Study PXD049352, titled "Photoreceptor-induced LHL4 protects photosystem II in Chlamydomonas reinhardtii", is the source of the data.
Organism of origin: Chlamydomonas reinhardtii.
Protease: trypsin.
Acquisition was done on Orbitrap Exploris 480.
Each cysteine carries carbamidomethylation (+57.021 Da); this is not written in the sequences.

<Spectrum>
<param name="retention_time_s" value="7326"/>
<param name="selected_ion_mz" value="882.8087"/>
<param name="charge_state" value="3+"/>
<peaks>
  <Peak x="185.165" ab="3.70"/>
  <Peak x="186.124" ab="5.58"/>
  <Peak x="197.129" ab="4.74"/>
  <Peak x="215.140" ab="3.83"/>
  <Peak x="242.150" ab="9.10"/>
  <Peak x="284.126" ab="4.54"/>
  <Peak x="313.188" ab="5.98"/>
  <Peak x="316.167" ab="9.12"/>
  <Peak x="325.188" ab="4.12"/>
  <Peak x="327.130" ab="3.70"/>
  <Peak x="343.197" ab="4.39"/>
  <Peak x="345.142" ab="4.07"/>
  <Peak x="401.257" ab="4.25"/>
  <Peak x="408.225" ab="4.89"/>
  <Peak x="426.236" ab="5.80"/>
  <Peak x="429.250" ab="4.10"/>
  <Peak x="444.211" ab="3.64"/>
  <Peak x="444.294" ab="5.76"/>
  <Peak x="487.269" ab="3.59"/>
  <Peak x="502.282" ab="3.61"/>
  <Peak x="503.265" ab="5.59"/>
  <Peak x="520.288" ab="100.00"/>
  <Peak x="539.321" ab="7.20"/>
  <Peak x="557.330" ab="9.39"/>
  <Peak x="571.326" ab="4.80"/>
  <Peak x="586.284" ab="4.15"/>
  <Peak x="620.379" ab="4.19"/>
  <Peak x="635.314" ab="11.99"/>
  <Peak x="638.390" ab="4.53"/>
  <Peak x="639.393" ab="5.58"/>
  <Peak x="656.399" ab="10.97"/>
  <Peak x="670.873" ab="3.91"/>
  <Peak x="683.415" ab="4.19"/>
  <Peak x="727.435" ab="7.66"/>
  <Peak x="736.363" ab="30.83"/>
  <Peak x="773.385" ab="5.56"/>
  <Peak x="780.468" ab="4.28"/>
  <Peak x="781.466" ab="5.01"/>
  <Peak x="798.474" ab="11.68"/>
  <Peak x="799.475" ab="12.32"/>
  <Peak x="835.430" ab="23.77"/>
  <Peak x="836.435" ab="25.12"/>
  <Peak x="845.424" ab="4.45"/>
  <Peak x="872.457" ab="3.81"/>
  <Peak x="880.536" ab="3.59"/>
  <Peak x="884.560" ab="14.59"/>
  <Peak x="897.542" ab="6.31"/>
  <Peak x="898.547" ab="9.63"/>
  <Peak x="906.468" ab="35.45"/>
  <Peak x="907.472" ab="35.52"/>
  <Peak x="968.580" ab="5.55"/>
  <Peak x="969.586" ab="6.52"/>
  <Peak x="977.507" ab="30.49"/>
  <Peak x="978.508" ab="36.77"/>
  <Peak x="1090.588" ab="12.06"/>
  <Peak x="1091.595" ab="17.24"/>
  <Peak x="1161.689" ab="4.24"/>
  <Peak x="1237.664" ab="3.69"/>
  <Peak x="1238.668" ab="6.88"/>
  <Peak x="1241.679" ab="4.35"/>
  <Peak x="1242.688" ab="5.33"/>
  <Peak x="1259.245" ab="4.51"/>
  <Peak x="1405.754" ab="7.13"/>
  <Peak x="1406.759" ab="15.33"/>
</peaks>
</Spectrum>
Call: AGLTTLVAAVAASDPAFLAAVTDPTFR
Conf.: 99%
Elemental formula: C120H192N30O37; Theoretical neutral mass: 2645.4065 Da; Mass error: -0.8 ppm; Explained intensity: 76%; Cleavages seen: 17 of 26; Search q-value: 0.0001; From protein: FAS1 domain-containing protein (CHLRE_12g492650v5, A0A2K3D1W6); Species: Chlamydomonas reinhardtii; Stretches of unproven order: A1-L3, T5-L6, A12-D14, P15-A16, P24-R27
Peak assignments:
520.288,y4
635.314,y5
736.363,y6
835.430,y7
906.468,y8
977.507,y9
1090.588,y10
1237.664,y11
1405.754,y13
242.150,b3
343.197,b4
557.330,b6
656.399,b7
727.435,b8
798.474,b9
897.542,b10
968.580,b11
1241.679,b14
502.282,y4-H2O
503.265,y4-NH3
325.188,b4-H2O
426.236,b5-H2O
539.321,b6-H2O
638.390,b7-H2O
780.468,b9-H2O
197.129,LT-H2O internal
215.140,LT internal
284.126,DPA internal
313.188,AAVA internal
316.167,PAF internal
345.142,AASD internal
429.250,PAFL internal
571.326,PAFLAA internal
836.435,y7 M+1
907.472,y8 M+1
969.586,b11 M+1
978.508,y9 M+1
1242.688,b14 M+1